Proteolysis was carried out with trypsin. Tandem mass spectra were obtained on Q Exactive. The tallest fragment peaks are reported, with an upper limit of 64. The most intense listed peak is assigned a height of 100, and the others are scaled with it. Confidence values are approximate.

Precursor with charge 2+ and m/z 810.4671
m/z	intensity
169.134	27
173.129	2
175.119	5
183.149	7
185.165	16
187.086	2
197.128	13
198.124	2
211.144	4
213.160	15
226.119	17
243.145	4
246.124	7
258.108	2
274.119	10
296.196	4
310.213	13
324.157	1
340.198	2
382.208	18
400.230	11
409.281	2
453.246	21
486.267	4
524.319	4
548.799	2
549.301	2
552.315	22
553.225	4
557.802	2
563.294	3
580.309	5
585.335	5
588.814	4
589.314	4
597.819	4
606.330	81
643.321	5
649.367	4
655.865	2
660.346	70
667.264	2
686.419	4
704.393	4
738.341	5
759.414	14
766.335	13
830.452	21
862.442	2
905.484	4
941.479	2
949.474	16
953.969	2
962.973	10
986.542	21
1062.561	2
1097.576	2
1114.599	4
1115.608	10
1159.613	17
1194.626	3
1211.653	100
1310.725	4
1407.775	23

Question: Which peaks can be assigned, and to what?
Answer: 175.119 is y1 +R; 400.230 is y3 +PQ; 563.294 is y4 +Y; 660.346 is y5 +P; 759.414 is y6 +V; 830.452 is y7 +A; 986.542 is y8 +K(fo); 1114.599 is y9 +Q; 557.802 is y9²⁺; 1211.653 is y10 +P; 606.330 is y10²⁺; 1310.725 is y11 +V; 655.865 is y11²⁺; 1407.775 is y12 +P; 704.393 is y12²⁺; 213.160 is b2 +VL; 310.213 is b3 +P; 409.281 is b4 +V; 643.321 is y5-NH3; 1097.576 is y9-NH3; 1194.626 is y10-NH3; 597.819 is y10-NH3²⁺; 185.165 is a2; 169.134 is int PV-CO; 183.149 is int LP-CO; 197.128 is int PV; 198.124 is int PQ-CO; 211.144 is int LP; 226.119 is int PQ; 382.208 is int PQK(fo); 453.246 is int PQK(fo)A; 552.315 is int PQK(fo)AV; 649.367 is int PVPQK(fo)A

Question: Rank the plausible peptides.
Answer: VLPVPQK(fo)AVPYPQR, 90%

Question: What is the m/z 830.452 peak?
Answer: m/z 830.452 is due to y7, that is, the last 7 residues (AVPYPQR), charge 1+.

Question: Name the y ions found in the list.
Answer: y1, y3, y4, y5, y6, y7, y8, y9, y10, y11 and y12.

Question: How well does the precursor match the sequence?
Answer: By calculation the m/z is 810.4670, which means an error of +0.1 ppm.